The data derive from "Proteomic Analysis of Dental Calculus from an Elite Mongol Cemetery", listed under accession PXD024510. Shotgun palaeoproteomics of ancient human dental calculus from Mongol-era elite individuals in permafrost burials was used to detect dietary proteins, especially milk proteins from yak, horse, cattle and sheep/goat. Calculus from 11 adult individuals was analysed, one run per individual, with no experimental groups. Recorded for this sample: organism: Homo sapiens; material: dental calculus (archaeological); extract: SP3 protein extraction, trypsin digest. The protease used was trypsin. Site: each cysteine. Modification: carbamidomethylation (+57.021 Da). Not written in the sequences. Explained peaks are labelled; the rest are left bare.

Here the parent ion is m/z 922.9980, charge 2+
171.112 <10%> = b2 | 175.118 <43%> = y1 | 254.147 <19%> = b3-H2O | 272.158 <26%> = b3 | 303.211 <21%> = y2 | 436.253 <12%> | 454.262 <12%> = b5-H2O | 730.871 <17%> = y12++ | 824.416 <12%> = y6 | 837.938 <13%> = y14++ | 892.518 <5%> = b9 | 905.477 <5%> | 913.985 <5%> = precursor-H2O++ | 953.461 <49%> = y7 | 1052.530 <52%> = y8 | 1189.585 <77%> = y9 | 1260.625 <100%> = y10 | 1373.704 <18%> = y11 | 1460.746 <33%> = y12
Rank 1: GITISIAHVEYQTEKR
Conf.: 0.99
Modifications: none; Formula: C81H133N23O26; Precursor error: +1.2 ppm; Explained intensity: 97%; Bonds covered: 11 of 15; Measured neutral mass: 1843.981 Da; Stretches of unproven order: G1-I2, Y11-E14